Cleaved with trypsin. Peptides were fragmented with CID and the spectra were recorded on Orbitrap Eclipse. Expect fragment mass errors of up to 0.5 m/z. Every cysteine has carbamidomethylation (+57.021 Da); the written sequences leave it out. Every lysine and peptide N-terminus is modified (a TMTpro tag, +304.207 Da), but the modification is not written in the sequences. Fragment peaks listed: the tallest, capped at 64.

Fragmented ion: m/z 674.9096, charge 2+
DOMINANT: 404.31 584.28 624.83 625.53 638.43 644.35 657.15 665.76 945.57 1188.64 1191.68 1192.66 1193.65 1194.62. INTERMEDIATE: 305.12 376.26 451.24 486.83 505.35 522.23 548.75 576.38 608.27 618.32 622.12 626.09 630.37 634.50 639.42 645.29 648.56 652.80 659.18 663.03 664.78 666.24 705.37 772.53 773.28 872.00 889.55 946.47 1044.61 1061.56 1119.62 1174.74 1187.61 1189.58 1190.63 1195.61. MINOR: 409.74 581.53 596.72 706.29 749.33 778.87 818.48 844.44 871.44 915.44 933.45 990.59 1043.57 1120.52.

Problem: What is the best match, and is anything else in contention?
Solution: VTAELATALR
Match confidence: 99%
Lower-ranked matches: none found

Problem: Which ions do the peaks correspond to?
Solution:
  376.26 a1
  404.31 b1
  505.35 b2
  576.38 b3
  644.35 y6
  645.29 y6 isotope
  665.76 precursor-H2O 2+
  705.37 b4
  706.29 b4 isotope
  818.48 b5
  844.44 y8
  871.44 b6-H2O
  889.55 b6
  945.57 y9
  946.47 y9 isotope
  990.59 b7
  1043.57 b8-H2O
  1061.56 b8
  1174.74 b9

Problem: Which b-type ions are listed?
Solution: b1, b2, b3, b4, b5, b6, b7, b8 and b9.

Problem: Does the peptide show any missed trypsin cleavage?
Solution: Count: 0.

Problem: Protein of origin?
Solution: Putative membrane protein (KY5_3025c, A0A291Q993), residues 199 to 208.

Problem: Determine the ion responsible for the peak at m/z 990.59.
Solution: The ion observed at m/z 990.59 is b7. It represents the first 7 residues (VTAELAT), charge 1+.